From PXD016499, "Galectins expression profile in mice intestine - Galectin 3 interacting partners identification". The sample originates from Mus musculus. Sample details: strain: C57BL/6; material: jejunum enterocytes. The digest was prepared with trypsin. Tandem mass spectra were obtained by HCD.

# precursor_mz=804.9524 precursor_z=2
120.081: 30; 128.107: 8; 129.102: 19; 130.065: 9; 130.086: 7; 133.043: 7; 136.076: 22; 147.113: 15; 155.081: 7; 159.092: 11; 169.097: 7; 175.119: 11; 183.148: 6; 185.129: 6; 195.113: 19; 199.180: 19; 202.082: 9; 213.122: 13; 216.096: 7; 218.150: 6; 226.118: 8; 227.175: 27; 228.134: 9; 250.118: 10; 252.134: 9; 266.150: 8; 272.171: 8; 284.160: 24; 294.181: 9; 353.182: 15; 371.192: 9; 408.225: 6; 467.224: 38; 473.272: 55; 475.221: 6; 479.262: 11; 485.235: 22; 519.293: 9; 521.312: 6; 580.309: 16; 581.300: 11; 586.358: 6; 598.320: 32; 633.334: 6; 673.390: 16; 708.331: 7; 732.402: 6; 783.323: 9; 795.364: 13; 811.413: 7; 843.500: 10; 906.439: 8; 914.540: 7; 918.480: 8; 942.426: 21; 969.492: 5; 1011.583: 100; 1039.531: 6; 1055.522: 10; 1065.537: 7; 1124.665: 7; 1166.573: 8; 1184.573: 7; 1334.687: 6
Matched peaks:
128.107	a1
129.102	y1-H2O
130.086	y1-NH3
147.113	y1
169.097	PA internal
185.129	a2
195.113	b2-H2O
202.082	SN internal
213.122	b2
216.096	GAS internal
218.150	y2
226.118	PAG internal
228.134	NL internal
266.150	b3-H2O
284.160	b3
353.182	b4-H2O
371.192	b4
467.224	b5-H2O
473.272	y5
485.235	b5
580.309	b6-H2O
581.300	b6-NH3
586.358	y6
598.320	b6
673.390	y7
843.500	y9
914.540	y10
1011.583	y11
1124.665	y12
Assignment: [Acetyl]-LGASNLPAGISLPASAK, medium, 70%